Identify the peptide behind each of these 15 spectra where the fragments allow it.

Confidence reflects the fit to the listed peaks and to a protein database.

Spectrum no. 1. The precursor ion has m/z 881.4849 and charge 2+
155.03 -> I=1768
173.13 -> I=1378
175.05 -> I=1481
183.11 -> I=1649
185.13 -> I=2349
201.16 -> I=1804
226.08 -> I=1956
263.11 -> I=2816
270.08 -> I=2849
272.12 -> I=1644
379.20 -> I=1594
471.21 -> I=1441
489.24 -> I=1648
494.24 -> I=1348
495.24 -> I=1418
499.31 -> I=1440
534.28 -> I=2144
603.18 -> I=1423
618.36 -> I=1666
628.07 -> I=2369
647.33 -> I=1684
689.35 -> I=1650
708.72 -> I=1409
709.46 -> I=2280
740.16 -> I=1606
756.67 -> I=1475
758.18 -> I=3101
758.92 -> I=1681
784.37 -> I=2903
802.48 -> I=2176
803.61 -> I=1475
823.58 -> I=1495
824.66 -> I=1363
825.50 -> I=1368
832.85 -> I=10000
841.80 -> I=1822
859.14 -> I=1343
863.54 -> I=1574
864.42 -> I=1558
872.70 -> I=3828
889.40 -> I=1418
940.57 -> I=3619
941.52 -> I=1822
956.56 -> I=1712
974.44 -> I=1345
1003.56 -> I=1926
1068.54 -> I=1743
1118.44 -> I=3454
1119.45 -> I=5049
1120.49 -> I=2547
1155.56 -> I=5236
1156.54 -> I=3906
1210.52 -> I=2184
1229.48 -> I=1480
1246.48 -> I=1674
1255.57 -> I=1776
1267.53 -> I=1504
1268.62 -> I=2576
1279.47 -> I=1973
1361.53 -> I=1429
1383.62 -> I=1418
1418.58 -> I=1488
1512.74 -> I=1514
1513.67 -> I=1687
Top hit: LK(+8.01)EDISQGVHISVYR(+10.01) (confident)
Annotation: 185.13 = y1 | 379.20 = b3 | 494.24 = b4 | 534.28 = y4 | 647.33 = y5 | 784.37 = y6 | 872.70 = precursor-H2O(2+) | 940.57 = y8 | 941.52 = y8 iso1 | 1068.54 = y9 | 1155.56 = y10 | 1156.54 = y10 iso1 | 1268.62 = y11 | 1383.62 = y12 | 1512.74 = y13 | 1513.67 = y13 iso1

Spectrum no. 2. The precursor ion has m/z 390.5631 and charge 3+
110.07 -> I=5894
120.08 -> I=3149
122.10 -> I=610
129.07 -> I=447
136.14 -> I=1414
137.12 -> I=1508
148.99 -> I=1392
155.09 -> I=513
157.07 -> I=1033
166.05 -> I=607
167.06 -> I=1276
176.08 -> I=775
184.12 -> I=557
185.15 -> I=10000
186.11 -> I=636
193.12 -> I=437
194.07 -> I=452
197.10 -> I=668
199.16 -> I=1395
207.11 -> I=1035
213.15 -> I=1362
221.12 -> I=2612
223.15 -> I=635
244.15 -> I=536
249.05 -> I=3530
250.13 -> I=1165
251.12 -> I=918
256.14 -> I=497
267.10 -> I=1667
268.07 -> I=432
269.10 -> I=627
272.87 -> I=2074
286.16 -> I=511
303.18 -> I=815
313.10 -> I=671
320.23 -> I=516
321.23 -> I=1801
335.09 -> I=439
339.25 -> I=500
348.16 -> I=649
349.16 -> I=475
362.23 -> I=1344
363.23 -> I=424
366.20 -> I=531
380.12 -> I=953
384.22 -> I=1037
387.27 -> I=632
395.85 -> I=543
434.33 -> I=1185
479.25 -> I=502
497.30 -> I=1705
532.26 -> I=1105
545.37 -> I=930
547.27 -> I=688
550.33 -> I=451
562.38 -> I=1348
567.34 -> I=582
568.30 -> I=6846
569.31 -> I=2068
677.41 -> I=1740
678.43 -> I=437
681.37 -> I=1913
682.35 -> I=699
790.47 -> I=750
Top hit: EHLLDQLK(+8.01)R(+10.01) (confident)
Annotation: 110.07 = H immonium | 167.06 = y1-H2O | 185.15 = y1 | 249.05 = b2-H2O | 267.10 = b2 | 303.18 = y2-H2O | 321.23 = y2 | 339.25 = y5(2+) | 362.23 = b3-H2O | 363.23 = b3-H2O iso1 | 380.12 = b3 | 395.85 = y6(2+) | 434.33 = y3 | 545.37 = y4-NH3 | 562.38 = y4 | 677.41 = y5 | 678.43 = y5 iso1 | 790.47 = y6

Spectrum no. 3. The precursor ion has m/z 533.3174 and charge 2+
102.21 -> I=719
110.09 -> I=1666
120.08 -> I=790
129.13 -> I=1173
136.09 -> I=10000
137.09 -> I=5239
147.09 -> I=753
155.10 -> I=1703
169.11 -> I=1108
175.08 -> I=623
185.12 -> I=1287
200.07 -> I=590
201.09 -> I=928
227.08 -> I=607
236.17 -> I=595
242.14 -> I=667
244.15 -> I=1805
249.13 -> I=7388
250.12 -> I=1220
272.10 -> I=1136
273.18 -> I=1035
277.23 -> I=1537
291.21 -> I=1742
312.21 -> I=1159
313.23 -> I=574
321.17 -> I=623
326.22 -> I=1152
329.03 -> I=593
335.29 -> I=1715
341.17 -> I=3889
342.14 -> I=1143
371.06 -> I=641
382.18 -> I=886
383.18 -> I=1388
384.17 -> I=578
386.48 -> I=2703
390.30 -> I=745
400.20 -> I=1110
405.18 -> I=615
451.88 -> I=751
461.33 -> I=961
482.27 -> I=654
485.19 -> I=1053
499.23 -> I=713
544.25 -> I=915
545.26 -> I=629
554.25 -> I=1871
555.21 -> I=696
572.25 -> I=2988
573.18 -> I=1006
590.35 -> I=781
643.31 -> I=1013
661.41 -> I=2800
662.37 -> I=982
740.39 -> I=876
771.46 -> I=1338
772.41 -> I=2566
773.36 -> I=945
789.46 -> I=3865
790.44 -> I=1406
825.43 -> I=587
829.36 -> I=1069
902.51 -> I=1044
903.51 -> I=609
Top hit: YLQAEAVK(+8.01)K(+8.01) (confident)
Annotation: 155.10 = y1 | 249.13 = a2 | 277.23 = b2 | 291.21 = y2 | 390.30 = y3 | 405.18 = b3 | 451.88 = y8(2+) | 461.33 = y4 | 590.35 = y5 | 661.41 = y6 | 662.37 = y6 iso1 | 771.46 = y7-H2O | 772.41 = y7-NH3 | 773.36 = y7-NH3 iso1 | 789.46 = y7 | 790.44 = y7 iso1 | 902.51 = y8 | 903.51 = y8 iso1

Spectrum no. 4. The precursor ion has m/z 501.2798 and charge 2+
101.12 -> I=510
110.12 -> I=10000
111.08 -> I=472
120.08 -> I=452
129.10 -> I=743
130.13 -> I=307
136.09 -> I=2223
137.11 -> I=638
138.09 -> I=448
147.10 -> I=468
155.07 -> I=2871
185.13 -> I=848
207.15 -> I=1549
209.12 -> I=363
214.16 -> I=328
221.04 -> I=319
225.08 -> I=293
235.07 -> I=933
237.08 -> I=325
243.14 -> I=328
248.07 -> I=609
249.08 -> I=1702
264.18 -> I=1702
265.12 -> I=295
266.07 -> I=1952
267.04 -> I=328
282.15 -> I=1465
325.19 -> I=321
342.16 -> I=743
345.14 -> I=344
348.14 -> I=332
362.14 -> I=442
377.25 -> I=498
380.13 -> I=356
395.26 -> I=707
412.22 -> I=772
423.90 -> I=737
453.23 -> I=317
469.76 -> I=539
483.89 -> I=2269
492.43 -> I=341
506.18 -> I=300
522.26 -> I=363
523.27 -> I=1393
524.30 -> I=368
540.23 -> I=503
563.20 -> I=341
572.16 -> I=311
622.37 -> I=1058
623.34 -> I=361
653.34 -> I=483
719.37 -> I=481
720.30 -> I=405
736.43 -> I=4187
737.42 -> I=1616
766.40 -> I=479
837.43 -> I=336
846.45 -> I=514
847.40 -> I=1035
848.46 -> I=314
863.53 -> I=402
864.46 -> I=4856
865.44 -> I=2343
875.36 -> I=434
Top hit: HQNVQLPR(+10.01) (confident)
Annotation: 185.13 = y1 | 248.07 = b2-H2O | 249.08 = b2-NH3 | 264.18 = y2-H2O | 266.07 = b2 | 282.15 = y2 | 362.14 = b3-H2O | 377.25 = y3-H2O | 380.13 = b3 | 395.26 = y3 | 523.27 = y4 | 524.30 = y4 iso1 | 622.37 = y5 | 623.34 = y5 iso1 | 719.37 = y6-NH3 | 736.43 = y6 | 737.42 = y6 iso1 | 846.45 = y7-H2O | 847.40 = y7-NH3 | 848.46 = y7-NH3 iso1 | 864.46 = y7 | 865.44 = y7 iso1

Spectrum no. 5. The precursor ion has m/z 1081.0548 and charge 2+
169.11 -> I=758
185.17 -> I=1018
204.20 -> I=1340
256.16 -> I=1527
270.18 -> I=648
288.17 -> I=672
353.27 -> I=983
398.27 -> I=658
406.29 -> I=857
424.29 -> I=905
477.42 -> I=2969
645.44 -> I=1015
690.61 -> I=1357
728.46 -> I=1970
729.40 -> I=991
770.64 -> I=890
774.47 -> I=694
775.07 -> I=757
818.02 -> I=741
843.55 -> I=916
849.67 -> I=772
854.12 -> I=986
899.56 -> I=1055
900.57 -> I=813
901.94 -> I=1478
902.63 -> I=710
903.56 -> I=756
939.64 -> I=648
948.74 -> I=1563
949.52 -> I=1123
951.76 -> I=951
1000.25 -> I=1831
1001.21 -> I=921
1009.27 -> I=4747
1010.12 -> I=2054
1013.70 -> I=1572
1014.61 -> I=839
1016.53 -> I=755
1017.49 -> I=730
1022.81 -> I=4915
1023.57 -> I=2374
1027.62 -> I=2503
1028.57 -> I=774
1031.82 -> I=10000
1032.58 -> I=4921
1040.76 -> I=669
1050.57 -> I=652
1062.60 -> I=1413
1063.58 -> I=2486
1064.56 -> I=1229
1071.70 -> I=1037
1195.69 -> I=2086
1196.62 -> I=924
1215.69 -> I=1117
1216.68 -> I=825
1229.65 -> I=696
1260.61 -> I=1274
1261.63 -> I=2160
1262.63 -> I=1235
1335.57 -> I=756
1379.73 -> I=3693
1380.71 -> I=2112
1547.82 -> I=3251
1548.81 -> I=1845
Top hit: ESAAPASPAPSPAPSPTPAPPQK(+8.01) (confident)
Annotation: 270.18 = b3-H2O | 288.17 = b3 | 477.42 = y4 | 645.44 = y6 | 690.61 = y14(2+) | 728.46 = y7-H2O | 774.47 = y16(2+) | 818.02 = y17(2+) | 843.55 = y8 | 901.94 = y19(2+) | 1016.53 = y22(2+) | 1027.62 = y10 | 1028.57 = y10 iso1 | 1063.58 = b12 | 1064.56 = b12 iso1 | 1195.69 = y12 | 1196.62 = y12 iso1 | 1379.73 = y14 | 1380.71 = y14 iso1 | 1547.82 = y16 | 1548.81 = y16 iso1

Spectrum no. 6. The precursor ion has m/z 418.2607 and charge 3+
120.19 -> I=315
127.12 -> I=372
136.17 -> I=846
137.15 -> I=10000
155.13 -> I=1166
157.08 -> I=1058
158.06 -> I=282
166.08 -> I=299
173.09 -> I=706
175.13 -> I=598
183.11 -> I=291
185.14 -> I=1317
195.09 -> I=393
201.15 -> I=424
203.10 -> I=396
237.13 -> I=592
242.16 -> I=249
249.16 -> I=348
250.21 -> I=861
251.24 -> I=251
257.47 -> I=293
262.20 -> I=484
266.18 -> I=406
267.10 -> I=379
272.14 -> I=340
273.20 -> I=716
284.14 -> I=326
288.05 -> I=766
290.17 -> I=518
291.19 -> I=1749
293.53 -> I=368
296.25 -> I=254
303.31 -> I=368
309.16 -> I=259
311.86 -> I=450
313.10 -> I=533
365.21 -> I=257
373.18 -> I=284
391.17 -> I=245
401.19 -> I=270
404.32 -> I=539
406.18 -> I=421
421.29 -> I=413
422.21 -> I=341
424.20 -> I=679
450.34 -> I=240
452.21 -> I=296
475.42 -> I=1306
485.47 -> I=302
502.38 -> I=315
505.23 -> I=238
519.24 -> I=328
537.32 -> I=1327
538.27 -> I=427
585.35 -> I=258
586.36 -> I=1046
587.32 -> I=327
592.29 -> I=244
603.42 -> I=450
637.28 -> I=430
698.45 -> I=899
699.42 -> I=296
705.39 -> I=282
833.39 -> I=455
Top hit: LK(+8.01)GDDLQAIK(+8.01)K(+8.01) (confident)
Annotation: 137.15 = y1-H2O | 155.13 = y1 | 250.21 = b2 | 273.20 = y2-H2O | 290.17 = b3-NH3 | 291.19 = y2 | 475.42 = y4 | 502.38 = y9(2+) | 537.32 = b5 | 538.27 = b5 iso1 | 586.36 = y5-NH3 | 587.32 = y5-NH3 iso1 | 603.42 = y5

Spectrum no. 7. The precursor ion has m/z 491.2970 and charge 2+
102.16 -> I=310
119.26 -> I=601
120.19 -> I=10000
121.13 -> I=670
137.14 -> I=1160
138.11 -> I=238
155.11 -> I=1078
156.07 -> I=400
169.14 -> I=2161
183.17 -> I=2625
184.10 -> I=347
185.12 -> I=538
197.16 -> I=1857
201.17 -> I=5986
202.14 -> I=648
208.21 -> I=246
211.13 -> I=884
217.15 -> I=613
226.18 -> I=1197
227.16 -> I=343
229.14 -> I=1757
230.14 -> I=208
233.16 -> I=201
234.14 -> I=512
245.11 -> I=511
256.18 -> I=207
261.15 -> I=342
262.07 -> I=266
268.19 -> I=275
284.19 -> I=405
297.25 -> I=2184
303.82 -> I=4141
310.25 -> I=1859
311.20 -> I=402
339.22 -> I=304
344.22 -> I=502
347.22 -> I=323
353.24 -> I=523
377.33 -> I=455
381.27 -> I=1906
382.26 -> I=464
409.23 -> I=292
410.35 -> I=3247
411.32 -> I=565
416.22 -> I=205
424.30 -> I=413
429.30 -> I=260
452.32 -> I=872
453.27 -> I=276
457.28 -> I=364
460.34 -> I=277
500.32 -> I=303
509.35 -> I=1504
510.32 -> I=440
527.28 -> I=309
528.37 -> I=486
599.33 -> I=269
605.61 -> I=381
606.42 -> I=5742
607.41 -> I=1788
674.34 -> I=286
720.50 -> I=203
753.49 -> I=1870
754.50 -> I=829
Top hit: EVFPVLAAK(+8.01) (confident)
Annotation: 102.16 = a1 | 120.19 = F immonium | 137.14 = y1-H2O | 155.11 = y1 | 201.17 = a2 | 208.21 = y2-H2O | 211.13 = b2-H2O | 226.18 = y2 | 229.14 = b2 | 297.25 = y3 | 303.82 = y6(2+) | 410.35 = y4 | 411.32 = y4 iso1 | 509.35 = y5 | 510.32 = y5 iso1 | 606.42 = y6 | 607.41 = y6 iso1 | 753.49 = y7 | 754.50 = y7 iso1

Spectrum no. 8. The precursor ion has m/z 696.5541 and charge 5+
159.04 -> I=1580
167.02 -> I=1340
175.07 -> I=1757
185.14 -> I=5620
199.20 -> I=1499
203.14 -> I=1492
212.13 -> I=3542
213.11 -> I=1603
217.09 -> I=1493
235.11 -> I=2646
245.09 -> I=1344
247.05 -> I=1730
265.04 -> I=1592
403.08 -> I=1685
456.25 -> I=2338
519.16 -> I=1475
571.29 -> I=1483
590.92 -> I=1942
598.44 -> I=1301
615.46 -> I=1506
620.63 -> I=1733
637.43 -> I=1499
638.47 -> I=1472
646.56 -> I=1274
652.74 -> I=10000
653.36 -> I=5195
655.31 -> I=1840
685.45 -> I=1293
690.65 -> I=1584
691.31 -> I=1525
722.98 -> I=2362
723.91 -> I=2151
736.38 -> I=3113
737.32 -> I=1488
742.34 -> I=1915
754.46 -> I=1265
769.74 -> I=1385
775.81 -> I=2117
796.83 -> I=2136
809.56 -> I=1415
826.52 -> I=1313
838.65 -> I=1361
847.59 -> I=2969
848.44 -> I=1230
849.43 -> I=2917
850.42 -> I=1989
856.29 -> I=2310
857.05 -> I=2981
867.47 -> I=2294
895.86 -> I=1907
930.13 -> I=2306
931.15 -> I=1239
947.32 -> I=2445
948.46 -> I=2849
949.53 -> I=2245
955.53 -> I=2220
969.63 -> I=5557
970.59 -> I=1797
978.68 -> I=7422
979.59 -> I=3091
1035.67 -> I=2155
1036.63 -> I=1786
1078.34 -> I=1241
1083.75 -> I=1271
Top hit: EYQPHVIVSTTGPNPFTTLTDR(+10.01)ELEEYR(+10.01)R(+10.01) (confident)
Annotation: 185.14 = y1 | 265.04 = a2 | 403.08 = b3-H2O | 590.92 = y8(2+) | 652.74 = y15(3+) | 655.31 = b5 | 736.38 = b6-H2O or y18-H2O(3+) | 742.34 = y18(3+) | 754.46 = b6 or y5-H2O | 838.65 = y21(3+) | 849.43 = b7-H2O | 850.42 = b7-H2O iso1 | 867.47 = b7 | 930.13 = y14(2+) | 948.46 = b8-H2O | 969.63 = y15-H2O(2+) | 978.68 = y15(2+) | 1035.67 = y16(2+) or b9-H2O

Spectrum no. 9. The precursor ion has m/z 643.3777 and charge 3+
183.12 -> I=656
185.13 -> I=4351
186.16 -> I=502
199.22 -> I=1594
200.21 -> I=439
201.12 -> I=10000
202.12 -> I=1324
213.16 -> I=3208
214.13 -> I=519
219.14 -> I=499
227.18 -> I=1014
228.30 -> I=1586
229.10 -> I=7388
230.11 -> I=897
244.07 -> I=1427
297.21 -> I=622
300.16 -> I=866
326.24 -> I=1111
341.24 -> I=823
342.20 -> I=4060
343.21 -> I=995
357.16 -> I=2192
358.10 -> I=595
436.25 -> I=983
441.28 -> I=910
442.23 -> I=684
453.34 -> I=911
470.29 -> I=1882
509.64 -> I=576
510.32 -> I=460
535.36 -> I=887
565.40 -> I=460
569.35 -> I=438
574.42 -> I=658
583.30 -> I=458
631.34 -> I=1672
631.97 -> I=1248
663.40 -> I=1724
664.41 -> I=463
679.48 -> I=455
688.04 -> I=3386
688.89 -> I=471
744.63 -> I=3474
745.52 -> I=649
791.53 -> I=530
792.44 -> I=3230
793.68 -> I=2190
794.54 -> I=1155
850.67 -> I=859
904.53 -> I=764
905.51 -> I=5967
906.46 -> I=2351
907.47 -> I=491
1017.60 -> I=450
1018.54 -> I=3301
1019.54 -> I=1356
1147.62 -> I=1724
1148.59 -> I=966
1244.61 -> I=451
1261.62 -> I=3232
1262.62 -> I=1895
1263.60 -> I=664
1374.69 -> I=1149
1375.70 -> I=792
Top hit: DLLVLLNEILEQVK(+8.01)DR(+10.01) (confident)
Annotation: 185.13 = y1 | 201.12 = a2 | 229.10 = b2 | 300.16 = y2 | 342.20 = b3 | 436.25 = y3 | 441.28 = b4 | 535.36 = y4 | 565.40 = y9-H2O(2+) | 574.42 = y9(2+) | 631.34 = y10(2+) | 663.40 = y5 | 664.41 = y5 iso1 | 688.04 = y11(2+) | 744.63 = y12(2+) | 792.44 = y6 | 850.67 = y14(2+) | 905.51 = y7 | 906.46 = y7 iso1 | 1018.54 = y8 | 1019.54 = y8 iso1 | 1147.62 = y9 | 1148.59 = y9 iso1 | 1244.61 = y10-NH3 | 1261.62 = y10 | 1262.62 = y10 iso1 | 1374.69 = y11 | 1375.70 = y11 iso1

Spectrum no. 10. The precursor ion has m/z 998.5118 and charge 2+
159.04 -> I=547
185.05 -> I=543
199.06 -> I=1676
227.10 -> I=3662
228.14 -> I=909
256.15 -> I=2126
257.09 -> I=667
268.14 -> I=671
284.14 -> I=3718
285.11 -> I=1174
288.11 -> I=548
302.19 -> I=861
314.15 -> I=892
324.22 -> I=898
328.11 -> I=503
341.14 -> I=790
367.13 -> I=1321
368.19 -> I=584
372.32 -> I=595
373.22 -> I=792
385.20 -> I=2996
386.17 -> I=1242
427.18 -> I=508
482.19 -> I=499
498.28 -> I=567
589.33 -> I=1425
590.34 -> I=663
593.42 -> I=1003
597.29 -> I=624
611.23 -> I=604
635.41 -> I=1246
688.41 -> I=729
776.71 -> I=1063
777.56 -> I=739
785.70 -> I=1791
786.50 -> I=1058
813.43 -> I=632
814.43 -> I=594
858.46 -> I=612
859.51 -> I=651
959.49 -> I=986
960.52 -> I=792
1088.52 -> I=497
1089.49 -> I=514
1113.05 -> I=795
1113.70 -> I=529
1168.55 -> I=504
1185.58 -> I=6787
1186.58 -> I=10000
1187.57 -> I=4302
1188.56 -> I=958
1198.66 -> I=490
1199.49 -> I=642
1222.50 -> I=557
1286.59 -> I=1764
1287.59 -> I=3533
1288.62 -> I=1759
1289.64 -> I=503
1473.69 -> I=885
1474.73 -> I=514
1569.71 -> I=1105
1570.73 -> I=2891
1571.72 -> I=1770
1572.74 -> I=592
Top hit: LSPEPWTPETGLVTDAFK(+8.01) (confident)
Annotation: 159.04 = W immonium | 284.14 = y2-H2O | 302.19 = y2 | 373.22 = y3 | 427.18 = b4 | 589.33 = y5 | 590.34 = y5 iso1 | 593.42 = y11(2+) | 688.41 = y6 | 785.70 = y14(2+) | 858.46 = y8 | 959.49 = y9 | 1088.52 = y10 | 1168.55 = y11-NH3 | 1185.58 = y11 | 1286.59 = y12 | 1569.71 = y14

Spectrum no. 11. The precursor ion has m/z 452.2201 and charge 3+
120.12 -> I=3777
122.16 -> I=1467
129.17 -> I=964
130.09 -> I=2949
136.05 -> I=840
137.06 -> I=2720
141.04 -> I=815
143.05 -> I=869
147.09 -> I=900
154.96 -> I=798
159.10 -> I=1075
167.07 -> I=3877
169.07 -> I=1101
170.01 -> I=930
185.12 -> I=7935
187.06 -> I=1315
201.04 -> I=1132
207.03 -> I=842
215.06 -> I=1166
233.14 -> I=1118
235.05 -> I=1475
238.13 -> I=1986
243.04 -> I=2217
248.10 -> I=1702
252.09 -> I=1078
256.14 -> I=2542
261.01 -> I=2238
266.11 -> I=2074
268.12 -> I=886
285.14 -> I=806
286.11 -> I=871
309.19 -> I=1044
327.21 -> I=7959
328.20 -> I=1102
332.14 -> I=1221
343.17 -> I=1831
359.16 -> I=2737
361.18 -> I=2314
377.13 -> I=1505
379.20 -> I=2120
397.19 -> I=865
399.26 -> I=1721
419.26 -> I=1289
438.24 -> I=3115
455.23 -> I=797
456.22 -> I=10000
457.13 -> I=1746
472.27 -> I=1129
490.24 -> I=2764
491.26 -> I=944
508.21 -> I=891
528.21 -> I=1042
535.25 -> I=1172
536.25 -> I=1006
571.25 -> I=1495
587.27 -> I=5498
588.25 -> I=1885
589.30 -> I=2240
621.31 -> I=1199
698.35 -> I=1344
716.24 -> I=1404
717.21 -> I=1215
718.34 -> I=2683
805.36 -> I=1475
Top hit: EK(+8.01)LEMEMEAAR(+10.01) (confident)
Annotation: 167.07 = y1-H2O | 185.12 = y1 | 238.13 = a2 or y2-H2O | 248.10 = b2-H2O | 256.14 = y2 | 266.11 = b2 | 309.19 = y3-H2O | 327.21 = y3 | 359.16 = y6(2+) | 361.18 = b3-H2O | 379.20 = b3 | 438.24 = y4-H2O | 456.22 = y4 | 457.13 = y4 iso1 | 490.24 = b4-H2O | 508.21 = b4 | 587.27 = y5 | 588.25 = y5 iso1 | 621.31 = b5-H2O | 716.24 = y6

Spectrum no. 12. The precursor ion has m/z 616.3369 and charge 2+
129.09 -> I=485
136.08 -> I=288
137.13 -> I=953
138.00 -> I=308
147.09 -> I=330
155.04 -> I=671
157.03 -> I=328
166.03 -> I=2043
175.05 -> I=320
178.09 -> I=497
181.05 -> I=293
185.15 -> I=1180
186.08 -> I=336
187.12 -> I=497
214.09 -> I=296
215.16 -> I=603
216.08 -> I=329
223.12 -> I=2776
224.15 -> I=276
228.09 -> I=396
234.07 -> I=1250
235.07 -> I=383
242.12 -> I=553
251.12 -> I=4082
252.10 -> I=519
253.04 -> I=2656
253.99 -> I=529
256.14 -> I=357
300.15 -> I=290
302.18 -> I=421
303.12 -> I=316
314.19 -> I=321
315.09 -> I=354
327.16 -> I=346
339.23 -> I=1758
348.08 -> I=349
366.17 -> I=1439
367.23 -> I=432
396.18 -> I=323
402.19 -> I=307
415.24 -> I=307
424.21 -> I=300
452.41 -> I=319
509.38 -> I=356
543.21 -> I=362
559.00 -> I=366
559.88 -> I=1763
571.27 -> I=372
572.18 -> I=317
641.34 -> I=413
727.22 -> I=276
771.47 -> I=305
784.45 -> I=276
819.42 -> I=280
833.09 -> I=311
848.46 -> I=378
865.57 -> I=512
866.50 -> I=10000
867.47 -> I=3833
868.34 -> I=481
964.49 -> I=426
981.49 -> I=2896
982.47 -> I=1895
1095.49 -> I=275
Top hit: IHDPQLLTER(+10.01) (confident)
Annotation: 185.15 = y1 | 223.12 = a2 | 234.07 = b2-NH3 | 251.12 = b2 | 314.19 = y2 | 348.08 = b3-H2O | 366.17 = b3 | 367.23 = b3 iso1 | 415.24 = y3 | 559.88 = y9(2+) | 641.34 = y5 | 848.46 = y7-H2O | 866.50 = y7 | 867.47 = y7 iso1 | 964.49 = y8-NH3 | 981.49 = y8 | 982.47 = y8 iso1

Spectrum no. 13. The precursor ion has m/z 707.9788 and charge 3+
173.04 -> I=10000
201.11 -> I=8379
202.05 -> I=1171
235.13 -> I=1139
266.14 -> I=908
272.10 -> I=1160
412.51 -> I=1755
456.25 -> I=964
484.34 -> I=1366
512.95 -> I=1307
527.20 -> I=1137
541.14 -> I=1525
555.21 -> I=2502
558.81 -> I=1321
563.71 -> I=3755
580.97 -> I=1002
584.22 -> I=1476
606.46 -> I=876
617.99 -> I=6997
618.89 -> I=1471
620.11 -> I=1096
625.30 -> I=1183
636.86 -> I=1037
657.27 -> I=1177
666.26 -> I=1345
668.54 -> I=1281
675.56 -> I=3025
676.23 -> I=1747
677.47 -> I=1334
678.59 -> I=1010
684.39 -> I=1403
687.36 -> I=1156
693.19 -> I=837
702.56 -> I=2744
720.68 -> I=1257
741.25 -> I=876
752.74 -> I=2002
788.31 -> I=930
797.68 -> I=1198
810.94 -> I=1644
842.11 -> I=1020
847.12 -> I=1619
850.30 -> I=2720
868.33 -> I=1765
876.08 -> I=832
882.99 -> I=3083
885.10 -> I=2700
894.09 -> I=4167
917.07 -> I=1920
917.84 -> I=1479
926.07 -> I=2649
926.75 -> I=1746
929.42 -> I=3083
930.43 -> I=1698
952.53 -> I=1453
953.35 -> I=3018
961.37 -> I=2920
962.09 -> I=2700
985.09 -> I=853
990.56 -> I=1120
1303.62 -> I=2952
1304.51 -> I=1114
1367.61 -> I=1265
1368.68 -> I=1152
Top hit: unassigned

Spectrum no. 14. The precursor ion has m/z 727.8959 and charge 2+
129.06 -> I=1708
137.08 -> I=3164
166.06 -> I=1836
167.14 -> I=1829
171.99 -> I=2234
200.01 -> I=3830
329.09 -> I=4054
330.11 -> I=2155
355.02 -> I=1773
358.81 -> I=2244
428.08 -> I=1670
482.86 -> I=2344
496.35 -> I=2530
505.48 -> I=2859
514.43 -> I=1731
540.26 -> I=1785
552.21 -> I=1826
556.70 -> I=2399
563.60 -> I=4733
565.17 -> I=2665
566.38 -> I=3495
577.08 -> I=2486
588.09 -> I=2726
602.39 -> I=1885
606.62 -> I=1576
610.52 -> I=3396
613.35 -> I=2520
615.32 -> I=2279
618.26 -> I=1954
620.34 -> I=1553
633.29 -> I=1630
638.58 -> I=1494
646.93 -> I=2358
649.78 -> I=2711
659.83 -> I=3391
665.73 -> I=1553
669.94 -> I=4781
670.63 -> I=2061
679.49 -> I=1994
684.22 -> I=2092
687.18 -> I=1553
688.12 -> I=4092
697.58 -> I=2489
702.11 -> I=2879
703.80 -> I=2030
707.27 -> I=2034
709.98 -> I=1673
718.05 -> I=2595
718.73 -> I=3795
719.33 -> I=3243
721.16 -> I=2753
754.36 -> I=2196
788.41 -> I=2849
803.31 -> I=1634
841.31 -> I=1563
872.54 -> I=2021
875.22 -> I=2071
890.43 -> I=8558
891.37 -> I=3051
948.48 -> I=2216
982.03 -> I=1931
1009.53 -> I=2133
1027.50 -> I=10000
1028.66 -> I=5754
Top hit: AQEVHSTGINR(+10.01)PK(+8.01) (confident)
Annotation: 137.08 = y1-H2O | 171.99 = a2 | 200.01 = b2 | 329.09 = b3 | 428.08 = b4 | 514.43 = y9(2+) | 563.60 = y10(2+) | 565.17 = b5 | 718.73 = precursor-H2O(2+) | 803.31 = y7 | 890.43 = y8 | 891.37 = y8 iso1 | 1009.53 = y9-H2O | 1027.50 = y9 | 1028.66 = y9 iso1

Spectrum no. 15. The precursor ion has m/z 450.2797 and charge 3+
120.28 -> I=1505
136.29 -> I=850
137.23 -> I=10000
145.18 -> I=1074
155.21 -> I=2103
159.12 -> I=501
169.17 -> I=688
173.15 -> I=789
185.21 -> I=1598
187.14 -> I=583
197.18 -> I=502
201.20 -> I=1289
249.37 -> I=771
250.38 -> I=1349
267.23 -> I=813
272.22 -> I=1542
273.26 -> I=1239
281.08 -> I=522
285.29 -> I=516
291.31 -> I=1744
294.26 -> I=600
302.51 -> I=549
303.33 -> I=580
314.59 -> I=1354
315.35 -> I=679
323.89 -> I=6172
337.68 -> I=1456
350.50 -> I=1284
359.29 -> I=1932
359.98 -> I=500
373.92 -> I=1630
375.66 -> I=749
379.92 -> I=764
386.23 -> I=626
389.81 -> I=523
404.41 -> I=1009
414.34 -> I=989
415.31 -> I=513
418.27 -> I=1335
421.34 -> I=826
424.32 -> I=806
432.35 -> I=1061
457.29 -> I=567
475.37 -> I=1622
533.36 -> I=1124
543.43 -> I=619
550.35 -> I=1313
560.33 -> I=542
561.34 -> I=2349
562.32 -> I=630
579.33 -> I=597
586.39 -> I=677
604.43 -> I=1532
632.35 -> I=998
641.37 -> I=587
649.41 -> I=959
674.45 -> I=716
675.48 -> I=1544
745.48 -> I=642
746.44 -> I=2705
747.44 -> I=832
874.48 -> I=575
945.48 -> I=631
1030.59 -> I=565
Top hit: R(+10.01)K(+8.01)EELAEALK(+8.01)K(+8.01) (confident)
Annotation: 137.23 = y1-H2O | 155.21 = y1 | 285.29 = b2-H2O | 291.31 = y2 | 303.33 = b2 | 337.68 = b5(2+) | 404.41 = y3 | 414.34 = b3-H2O | 432.35 = b3 | 457.29 = y4-H2O | 475.37 = y4 | 533.36 = a4 | 543.43 = b4-H2O | 561.34 = b4 | 562.32 = b4 iso1 | 586.39 = y5-H2O | 604.43 = y5 | 674.45 = b5 | 675.48 = y6 | 745.48 = b6 | 874.48 = b7 | 945.48 = b8

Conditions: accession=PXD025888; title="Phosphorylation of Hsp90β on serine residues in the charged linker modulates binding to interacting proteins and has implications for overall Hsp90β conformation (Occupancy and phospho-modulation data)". The sample was sourced from Homo sapiens. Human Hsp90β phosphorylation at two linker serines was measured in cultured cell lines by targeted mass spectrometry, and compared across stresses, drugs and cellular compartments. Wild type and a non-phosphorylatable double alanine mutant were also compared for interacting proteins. MS/MS acquired on Orbitrap Fusion. Fragment masses are of low resolution, good to about 0.5 m/z.